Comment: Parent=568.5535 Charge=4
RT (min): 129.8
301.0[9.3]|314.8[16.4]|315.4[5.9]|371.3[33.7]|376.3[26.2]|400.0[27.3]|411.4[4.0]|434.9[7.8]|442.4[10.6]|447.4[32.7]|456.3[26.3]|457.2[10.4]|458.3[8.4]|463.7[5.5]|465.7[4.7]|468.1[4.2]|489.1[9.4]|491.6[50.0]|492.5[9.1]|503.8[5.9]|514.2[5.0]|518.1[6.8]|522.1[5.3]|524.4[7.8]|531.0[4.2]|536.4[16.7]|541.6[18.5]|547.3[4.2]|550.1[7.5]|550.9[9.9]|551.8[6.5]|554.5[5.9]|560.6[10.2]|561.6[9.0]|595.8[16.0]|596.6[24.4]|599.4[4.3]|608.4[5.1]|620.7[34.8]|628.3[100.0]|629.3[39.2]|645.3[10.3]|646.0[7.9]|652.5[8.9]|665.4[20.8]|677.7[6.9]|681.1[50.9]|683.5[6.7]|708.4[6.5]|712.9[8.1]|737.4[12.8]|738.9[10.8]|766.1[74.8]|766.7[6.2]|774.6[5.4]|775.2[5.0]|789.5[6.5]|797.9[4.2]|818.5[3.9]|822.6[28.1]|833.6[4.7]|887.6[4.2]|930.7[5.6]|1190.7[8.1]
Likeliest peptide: [TMT6plex]-GFGHIGIAVPDVYSAC[Carbamidomethyl]K[TMT6plex] with a sodium ion in place of a proton (+21.982 Da) (unlocalised)
Match confidence: high
Taxon: Mus musculus | Neutral mass: 2270.185 Da
Ion assignments: b4++ at 314.8; b5++ at 371.3; y1 at 376.3; b6++ at 400.0; b7++ at 456.3; b3 or b8++ at 491.6; y2 at 536.4; b9++ at 541.6; y7++ at 547.3; y8++ at 595.8; b4 at 628.3; b4 iso1 at 629.3; y9++ at 645.3; y10++ at 681.1; y11++ at 737.4; y12++ at 766.1; b13++ at 789.5; y13++ at 822.6; y8 at 1190.7

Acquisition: The sample material stems from Mus musculus. Sample conditions: strain: Diversity Outbred; material: heart; mixed in run: 10 mice of ages 6, 12 and 18 months, both sexes. The proteins underwent trypsin digestion. Fragmentation: CID; instrument: Orbitrap Fusion. The fragment scans are low resolution (about ±0.5 m/z).